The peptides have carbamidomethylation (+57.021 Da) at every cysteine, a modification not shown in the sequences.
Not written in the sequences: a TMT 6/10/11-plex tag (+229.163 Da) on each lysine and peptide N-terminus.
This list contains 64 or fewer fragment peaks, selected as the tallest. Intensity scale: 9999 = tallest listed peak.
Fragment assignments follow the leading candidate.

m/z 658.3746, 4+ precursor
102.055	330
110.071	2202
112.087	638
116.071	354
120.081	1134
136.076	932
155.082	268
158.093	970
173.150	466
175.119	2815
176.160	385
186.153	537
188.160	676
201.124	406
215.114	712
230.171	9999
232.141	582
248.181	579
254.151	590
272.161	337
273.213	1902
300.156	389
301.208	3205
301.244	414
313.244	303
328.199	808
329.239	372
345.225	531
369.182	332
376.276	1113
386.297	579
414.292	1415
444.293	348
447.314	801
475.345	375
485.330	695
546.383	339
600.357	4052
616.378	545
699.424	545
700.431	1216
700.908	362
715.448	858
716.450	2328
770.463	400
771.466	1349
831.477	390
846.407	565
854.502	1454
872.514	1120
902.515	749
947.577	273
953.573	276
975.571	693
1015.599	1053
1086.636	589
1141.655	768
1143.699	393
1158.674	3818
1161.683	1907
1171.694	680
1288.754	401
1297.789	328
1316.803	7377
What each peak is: 102.06 -> E immonium, 110.07 -> H immonium, 120.08 -> F immonium, 230.17 -> intact tag, 376.28 -> y1, 447.31 -> y2, 546.38 -> y3, 947.58 -> a4, 975.57 -> b4, 1143.70 -> a6, 1171.69 -> b6
Possible sequences: {"KEVCPVLDQFLCHVAK": "90%"}
Formula: C110[13C]12H199N26[15N]3O30S2; Mass error: +0.0 ppm; Bonds covered: 5 of 15; Protein: Serine/threonine-protein phosphatase 4 regulatory subunit 2 (PPP4R2, Q9NY27); Position in protein: 19-34; Neutral mass: 2629.469 Da; Residues the ladder does not order: K1-C4, P5-V6, L7-H13

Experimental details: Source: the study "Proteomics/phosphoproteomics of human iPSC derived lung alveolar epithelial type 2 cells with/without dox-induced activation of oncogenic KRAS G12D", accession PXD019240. Sample origin: Homo sapiens. Conditions of this sample: strain: iPSC line with NKX2-1 GFP and SFTPC tdTomato reporters; material: iPSC-derived alveolar epithelial type 2 cells; genotype: doxycycline-inducible KRAS G12D in AAVS1; extract: whole proteome; tmt mix: doxycycline vs vehicle. The sample was digested using trypsin. The data come from Q Exactive HF-X. These are deconvoluted peaks, so an ion of higher charge, the precursor included, can appear at its 1+ m/z.